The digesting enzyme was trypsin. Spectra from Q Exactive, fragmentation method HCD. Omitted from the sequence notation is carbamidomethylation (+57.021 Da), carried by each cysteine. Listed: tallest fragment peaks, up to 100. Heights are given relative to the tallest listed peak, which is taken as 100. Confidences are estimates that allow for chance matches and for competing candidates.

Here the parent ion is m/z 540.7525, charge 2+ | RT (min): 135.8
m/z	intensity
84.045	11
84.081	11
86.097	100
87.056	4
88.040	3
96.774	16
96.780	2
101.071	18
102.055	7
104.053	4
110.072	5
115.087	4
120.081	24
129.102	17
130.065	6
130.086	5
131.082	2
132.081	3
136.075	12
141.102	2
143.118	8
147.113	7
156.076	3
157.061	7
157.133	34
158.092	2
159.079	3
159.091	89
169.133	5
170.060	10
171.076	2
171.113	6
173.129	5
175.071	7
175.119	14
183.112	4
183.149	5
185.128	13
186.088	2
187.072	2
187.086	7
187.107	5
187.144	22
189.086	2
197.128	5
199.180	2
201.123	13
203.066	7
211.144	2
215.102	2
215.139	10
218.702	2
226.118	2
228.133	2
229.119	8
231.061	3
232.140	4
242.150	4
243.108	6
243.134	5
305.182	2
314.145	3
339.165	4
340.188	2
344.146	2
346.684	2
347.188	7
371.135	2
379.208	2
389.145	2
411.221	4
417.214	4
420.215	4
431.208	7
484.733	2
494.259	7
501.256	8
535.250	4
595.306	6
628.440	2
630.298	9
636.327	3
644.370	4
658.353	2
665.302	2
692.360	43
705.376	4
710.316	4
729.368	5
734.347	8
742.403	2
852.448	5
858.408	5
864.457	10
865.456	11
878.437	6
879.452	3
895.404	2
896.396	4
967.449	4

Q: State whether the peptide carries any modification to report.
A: No modifications to list.

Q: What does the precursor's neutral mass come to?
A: Evaluating 2 × (m/z − 1.00728) gives 1079.490 Da.

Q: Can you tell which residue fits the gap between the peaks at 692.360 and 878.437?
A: That is a gap of 186.077, so it matches tryptophan (W) (residue mass 186.079).

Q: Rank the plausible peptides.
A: SDWPTFAEK
P(correct): 99%

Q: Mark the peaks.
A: immonium E-H2O (84.05); immonium K-NH3 (84.08); immonium D (88.04); immonium E (102.06); immonium F (120.08); y1-H2O (129.10); y1-NH3 (130.09); y1 (147.11); immonium W (159.09); a2 (175.07); b2 (203.07); y6++ (346.68); y3 (347.19); b3-H2O (371.14); b3 (389.15); int. PTFA (417.21); y7-NH3++ (431.21); y4 (494.26); y5 (595.31); y6 (692.36); y7 (878.44)

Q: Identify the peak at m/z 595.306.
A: m/z 595.306 represents y5, namely the last 5 residues (TFAEK), charge 1+.

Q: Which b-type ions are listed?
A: b2 and b3.